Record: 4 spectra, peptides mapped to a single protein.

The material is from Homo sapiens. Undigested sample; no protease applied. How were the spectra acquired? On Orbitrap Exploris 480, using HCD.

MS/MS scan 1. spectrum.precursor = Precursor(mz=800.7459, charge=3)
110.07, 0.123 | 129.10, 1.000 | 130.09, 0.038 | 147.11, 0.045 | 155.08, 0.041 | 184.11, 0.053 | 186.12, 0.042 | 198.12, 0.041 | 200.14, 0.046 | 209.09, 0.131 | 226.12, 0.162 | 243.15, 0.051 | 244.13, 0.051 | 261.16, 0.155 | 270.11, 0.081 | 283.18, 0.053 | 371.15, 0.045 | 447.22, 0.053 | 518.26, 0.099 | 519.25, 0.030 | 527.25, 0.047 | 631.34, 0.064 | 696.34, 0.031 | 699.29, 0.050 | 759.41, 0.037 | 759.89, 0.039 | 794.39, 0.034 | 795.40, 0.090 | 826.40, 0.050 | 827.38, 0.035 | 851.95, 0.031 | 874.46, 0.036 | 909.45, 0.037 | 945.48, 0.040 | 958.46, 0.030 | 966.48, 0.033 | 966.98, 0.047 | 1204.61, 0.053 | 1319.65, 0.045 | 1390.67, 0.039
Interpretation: PGDTVNDIAKANGTTADKIAADNK
Conf.: 90%
Peak assignments:
110.07, 0.123 <?> | 129.10, 1.000 <y1-H2O+> | 130.09, 0.038 <y1-NH3+> | 147.11, 0.045 <y1+> | 155.08, 0.041 <b2+> | 184.11, 0.053 <?> | 186.12, 0.042 <?> | 198.12, 0.041 <?> | 200.14, 0.046 <?> | 209.09, 0.131 <?> | 226.12, 0.162 <?> | 243.15, 0.051 <y2-H2O+> | 244.13, 0.051 <y2-NH3+> | 261.16, 0.155 <y2+> | 270.11, 0.081 <b3+> | 283.18, 0.053 <?> | 371.15, 0.045 <b4+> | 447.22, 0.053 <y4+> | 518.26, 0.099 <y5+> | 519.25, 0.030 <?> | 527.25, 0.047 <?> | 631.34, 0.064 <y6+> | 696.34, 0.031 <?> | 699.29, 0.050 <b7+> | 759.41, 0.037 <y15++> | 759.89, 0.039 <?> | 794.39, 0.034 <?> | 795.40, 0.090 <?> | 826.40, 0.050 <?> | 827.38, 0.035 <?> | 851.95, 0.031 <?> | 874.46, 0.036 <y8+> | 909.45, 0.037 <?> | 945.48, 0.040 <y9+> | 958.46, 0.030 <?> | 966.48, 0.033 <?> | 966.98, 0.047 <?> | 1204.61, 0.053 <y12+> | 1319.65, 0.045 <?> | 1390.67, 0.039 <?>

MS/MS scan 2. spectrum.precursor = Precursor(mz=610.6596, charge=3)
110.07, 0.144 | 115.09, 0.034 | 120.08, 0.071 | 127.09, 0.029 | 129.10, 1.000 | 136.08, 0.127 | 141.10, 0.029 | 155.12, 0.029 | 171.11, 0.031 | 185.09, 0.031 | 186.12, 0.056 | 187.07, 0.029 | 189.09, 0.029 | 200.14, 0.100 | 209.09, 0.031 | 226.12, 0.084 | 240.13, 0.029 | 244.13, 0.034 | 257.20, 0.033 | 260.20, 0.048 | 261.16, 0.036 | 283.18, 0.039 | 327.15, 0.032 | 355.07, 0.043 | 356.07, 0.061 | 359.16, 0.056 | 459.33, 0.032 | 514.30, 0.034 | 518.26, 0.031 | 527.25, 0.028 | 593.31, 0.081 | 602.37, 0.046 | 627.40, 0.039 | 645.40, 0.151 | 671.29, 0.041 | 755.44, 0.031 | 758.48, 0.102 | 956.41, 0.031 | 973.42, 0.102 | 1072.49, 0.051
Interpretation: KDDPSQSTNVLGEAKKL
Conf.: 99%
Peak assignments:
110.07, 0.144 <?> | 115.09, 0.034 <?> | 120.08, 0.071 <?> | 127.09, 0.029 <?> | 129.10, 1.000 <?> | 136.08, 0.127 <?> | 141.10, 0.029 <?> | 155.12, 0.029 <?> | 171.11, 0.031 <?> | 185.09, 0.031 <?> | 186.12, 0.056 <?> | 187.07, 0.029 <?> | 189.09, 0.029 <?> | 200.14, 0.100 <?> | 209.09, 0.031 <?> | 226.12, 0.084 <b2-H2O+> | 240.13, 0.029 <?> | 244.13, 0.034 <b2+> | 257.20, 0.033 <?> | 260.20, 0.048 <y2+> | 261.16, 0.036 <?> | 283.18, 0.039 <?> | 327.15, 0.032 <b6-H2O++> | 355.07, 0.043 <?> | 356.07, 0.061 <?> | 359.16, 0.056 <b3+> | 459.33, 0.032 <y4+> | 514.30, 0.034 <?> | 518.26, 0.031 <?> | 527.25, 0.028 <?> | 593.31, 0.081 <?> | 602.37, 0.046 <?> | 627.40, 0.039 <?> | 645.40, 0.151 <y6+> | 671.29, 0.041 <?> | 755.44, 0.031 <?> | 758.48, 0.102 <y7+> | 956.41, 0.031 <b9-NH3+> | 973.42, 0.102 <b9+> | 1072.49, 0.051 <b10+>

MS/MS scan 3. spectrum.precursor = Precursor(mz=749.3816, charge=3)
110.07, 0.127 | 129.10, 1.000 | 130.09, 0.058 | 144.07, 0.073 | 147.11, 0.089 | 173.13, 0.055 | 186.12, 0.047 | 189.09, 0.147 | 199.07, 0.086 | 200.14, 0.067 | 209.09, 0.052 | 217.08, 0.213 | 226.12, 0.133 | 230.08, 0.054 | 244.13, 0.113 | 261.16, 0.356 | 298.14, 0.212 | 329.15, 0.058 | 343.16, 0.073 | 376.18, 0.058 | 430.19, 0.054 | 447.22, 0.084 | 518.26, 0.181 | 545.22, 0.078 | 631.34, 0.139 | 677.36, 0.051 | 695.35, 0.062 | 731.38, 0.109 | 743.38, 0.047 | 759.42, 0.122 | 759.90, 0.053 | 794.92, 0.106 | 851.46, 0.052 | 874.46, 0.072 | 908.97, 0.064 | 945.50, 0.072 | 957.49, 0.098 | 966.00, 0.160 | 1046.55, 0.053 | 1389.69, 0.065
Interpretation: DTVNDIAKANGTTADKIAADNK
Conf.: 99%
Peak assignments:
110.07, 0.127 <?> | 129.10, 1.000 <y1-H2O+> | 130.09, 0.058 <y1-NH3+> | 144.07, 0.073 <?> | 147.11, 0.089 <y1+> | 173.13, 0.055 <?> | 186.12, 0.047 <?> | 189.09, 0.147 <a2+> | 199.07, 0.086 <b2-H2O+> | 200.14, 0.067 <internal AK> | 209.09, 0.052 <?> | 217.08, 0.213 <b2+> | 226.12, 0.133 <?> | 230.08, 0.054 <internal ND> | 244.13, 0.113 <y2-NH3+> | 261.16, 0.356 <y2+> | 298.14, 0.212 <b3-H2O+> | 329.15, 0.058 <internal VND> | 343.16, 0.073 <internal NDI> | 376.18, 0.058 <y3+> | 430.19, 0.054 <b4+> | 447.22, 0.084 <y4+> | 518.26, 0.181 <y5+> | 545.22, 0.078 <b5+> | 631.34, 0.139 <y6+> | 677.36, 0.051 <?> | 695.35, 0.062 <y14++> | 731.38, 0.109 <?> | 743.38, 0.047 <prec-H2O+++> | 759.42, 0.122 <?> | 759.90, 0.053 <?> | 794.92, 0.106 <y16++> | 851.46, 0.052 <y17++> | 874.46, 0.072 <y8+> | 908.97, 0.064 <y18++> | 945.50, 0.072 <y9+> | 957.49, 0.098 <y19-NH3++> | 966.00, 0.160 <y19++> | 1046.55, 0.053 <y10+> | 1389.69, 0.065 <y14+>

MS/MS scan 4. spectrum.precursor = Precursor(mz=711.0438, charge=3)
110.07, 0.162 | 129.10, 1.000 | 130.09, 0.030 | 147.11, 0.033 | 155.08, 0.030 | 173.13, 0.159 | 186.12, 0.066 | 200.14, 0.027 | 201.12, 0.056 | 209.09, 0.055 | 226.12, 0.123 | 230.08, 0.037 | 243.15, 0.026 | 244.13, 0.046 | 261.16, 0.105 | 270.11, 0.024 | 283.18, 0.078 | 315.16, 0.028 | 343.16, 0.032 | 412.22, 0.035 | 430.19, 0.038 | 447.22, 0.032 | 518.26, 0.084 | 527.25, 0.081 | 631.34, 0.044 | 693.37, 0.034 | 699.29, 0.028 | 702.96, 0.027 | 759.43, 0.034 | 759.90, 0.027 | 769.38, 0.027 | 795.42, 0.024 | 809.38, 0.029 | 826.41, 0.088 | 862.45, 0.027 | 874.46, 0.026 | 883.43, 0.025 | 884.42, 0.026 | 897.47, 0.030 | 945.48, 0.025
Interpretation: TVNDIAKANGTTADKIAADNK
Conf.: 99%
Peak assignments:
110.07, 0.162 <?> | 129.10, 1.000 <y1-H2O+> | 130.09, 0.030 <y1-NH3+> | 147.11, 0.033 <y1+> | 155.08, 0.030 <?> | 173.13, 0.159 <a2+> | 186.12, 0.066 <?> | 200.14, 0.027 <?> | 201.12, 0.056 <b2+> | 209.09, 0.055 <?> | 226.12, 0.123 <?> | 230.08, 0.037 <?> | 243.15, 0.026 <y2-H2O+> | 244.13, 0.046 <y2-NH3+> | 261.16, 0.105 <y2+> | 270.11, 0.024 <?> | 283.18, 0.078 <?> | 315.16, 0.028 <b3+> | 343.16, 0.032 <internal NDI> | 412.22, 0.035 <?> | 430.19, 0.038 <b4+> | 447.22, 0.032 <y4+> | 518.26, 0.084 <y5+> | 527.25, 0.081 <?> | 631.34, 0.044 <y6+> | 693.37, 0.034 <?> | 699.29, 0.028 <?> | 702.96, 0.027 <?> | 759.43, 0.034 <y7+> | 759.90, 0.027 <?> | 769.38, 0.027 <?> | 795.42, 0.024 <?> | 809.38, 0.029 <?> | 826.41, 0.088 <?> | 862.45, 0.027 <?> | 874.46, 0.026 <y8+> | 883.43, 0.025 <?> | 884.42, 0.026 <?> | 897.47, 0.030 <?> | 945.48, 0.025 <y9+>

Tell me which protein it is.
Immunoglobulin G-binding protein A (spa, P38507, Staphylococcus aureus).

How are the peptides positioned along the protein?
KDDPSQSTNVLGEAKKL (130-146), PGDTVNDIAKANGTTADKIAADNK (419-442), DTVNDIAKANGTTADKIAADNK (421-442), TVNDIAKANGTTADKIAADNK (422-442).

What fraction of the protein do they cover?
A total of 41 of 508 residues (8%).